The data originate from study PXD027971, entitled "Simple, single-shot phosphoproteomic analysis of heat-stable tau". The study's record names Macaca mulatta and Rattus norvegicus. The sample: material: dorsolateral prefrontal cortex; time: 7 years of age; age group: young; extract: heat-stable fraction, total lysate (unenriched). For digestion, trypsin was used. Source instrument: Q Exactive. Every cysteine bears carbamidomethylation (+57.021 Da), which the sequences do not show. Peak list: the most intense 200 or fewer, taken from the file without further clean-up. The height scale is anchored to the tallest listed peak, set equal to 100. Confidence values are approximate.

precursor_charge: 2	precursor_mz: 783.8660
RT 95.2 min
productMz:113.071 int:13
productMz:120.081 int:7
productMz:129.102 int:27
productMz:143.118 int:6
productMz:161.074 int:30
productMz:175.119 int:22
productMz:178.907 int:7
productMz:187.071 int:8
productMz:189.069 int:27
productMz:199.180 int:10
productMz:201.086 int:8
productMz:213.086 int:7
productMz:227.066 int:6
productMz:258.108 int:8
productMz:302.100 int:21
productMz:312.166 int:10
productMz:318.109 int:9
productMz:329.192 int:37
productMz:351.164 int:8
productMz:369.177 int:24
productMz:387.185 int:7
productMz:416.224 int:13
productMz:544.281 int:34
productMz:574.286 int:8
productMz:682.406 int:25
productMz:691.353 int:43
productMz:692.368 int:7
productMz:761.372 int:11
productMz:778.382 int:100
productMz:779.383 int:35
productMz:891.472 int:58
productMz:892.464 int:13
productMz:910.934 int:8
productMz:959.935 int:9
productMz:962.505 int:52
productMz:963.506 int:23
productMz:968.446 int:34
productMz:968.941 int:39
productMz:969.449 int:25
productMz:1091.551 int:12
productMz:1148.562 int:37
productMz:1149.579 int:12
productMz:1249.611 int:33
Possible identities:
* GMETGEALSFGASPGR | 99%
Mass error: +1.9 ppm | Intensity explained: 65% | Backbone bonds with an ion: 12 of 15 | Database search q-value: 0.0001 | Residues whose order the peaks leave open: G1-M2, G11-A12, P14-G15
Assignments:
ion	m/z
y1	175.119
y3	329.192
y4	416.224
y6	544.281
y7	691.353
y8	778.382
y9	891.472
y10	962.505
y11	1091.551
y12	1148.562
y13	1249.611
b2	189.069
b3	318.109
y3-NH3	312.166
a2	161.074
internal GE	187.071
internal EA	201.086
internal GEA	258.108
imm(F)	120.081
y8 M+1	779.383
y10 M+1	963.506